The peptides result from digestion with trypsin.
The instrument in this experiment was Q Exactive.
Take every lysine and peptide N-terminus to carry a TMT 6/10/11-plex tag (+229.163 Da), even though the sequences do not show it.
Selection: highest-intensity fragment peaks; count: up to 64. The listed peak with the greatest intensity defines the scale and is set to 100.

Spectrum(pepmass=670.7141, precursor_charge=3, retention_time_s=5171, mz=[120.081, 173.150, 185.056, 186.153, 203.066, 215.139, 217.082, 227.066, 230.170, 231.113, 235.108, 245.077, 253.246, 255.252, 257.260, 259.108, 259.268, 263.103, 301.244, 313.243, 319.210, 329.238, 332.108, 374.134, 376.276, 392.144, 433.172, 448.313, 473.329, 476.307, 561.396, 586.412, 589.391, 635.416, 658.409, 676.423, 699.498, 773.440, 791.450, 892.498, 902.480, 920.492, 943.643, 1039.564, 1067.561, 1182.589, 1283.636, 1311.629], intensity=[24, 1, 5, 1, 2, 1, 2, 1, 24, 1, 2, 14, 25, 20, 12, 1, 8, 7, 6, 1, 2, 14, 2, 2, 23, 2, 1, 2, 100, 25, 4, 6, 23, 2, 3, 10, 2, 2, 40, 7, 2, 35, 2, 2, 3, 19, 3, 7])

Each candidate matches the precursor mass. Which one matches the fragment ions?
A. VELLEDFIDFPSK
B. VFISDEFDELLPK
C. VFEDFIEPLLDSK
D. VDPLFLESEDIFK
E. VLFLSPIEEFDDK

B, that is, VFISDEFDELLPK.

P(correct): 99%
Matched peaks: 120.081 imm(F); 185.056 int. SD-H2O; 203.066 int. SD; 217.082 int. DE-CO; 227.066 int. DE-H2O; 230.170 tag ion; 235.108 int. FD-CO; 245.077 int. DE; 263.103 int. FD; 301.244 a1; 329.238 b1; 332.108 int. SDE; 374.134 int. DEF-H2O; 376.276 y1; 392.144 int. DEF; 448.313 a2; 473.329 y2; 476.307 b2; 561.396 a3; 586.412 y3; 589.391 b3; 658.409 b4-H2O; 676.423 b4; 699.498 y4; 773.440 b5-H2O; 791.450 b5; 892.498 a6; 902.480 b6-H2O; 920.492 b6; 1039.564 a7; 1067.561 b7; 1182.589 b8; 1283.636 a9; 1311.629 b9